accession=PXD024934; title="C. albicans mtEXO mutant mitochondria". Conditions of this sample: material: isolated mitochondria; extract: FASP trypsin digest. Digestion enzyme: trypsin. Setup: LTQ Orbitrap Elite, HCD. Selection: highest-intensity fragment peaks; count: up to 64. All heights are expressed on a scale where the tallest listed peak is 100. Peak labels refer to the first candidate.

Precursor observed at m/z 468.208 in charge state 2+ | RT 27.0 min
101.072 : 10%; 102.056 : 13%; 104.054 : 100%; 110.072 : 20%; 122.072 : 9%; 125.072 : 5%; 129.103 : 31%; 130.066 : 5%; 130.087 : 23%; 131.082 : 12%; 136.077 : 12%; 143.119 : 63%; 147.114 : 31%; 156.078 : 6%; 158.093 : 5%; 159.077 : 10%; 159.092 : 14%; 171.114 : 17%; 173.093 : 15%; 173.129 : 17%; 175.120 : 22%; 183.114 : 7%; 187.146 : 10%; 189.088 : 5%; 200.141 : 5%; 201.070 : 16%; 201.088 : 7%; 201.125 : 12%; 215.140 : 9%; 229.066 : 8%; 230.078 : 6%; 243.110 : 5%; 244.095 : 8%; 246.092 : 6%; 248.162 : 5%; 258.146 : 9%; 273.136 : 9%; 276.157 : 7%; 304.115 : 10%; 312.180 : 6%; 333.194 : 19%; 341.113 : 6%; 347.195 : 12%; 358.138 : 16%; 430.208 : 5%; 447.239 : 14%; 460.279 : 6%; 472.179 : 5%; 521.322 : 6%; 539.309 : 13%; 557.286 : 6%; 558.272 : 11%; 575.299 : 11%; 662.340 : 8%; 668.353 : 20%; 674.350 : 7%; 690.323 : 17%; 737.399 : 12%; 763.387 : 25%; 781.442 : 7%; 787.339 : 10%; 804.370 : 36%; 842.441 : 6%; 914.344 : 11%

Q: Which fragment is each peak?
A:
- 147.114: y1 +K
- 333.194: y2 +W
- 447.239: y3 +N
- 575.299: y4 +Q
- 690.323: y5 +D
- 804.370: y6 +N
- 246.092: b2 +MN
- 129.103: y1-H2O
- 130.087: y1-NH3
- 430.208: y3-NH3
- 557.286: y4-H2O
- 558.272: y4-NH3
- 787.339: y6-NH3
- 229.066: b2-NH3
- 358.138: int. NDQ
- 472.179: int. NDQN
- 101.072: imm. Q
- 104.054: imm. M
- 159.092: imm. W

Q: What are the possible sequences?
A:
* MNDQNWK - 99%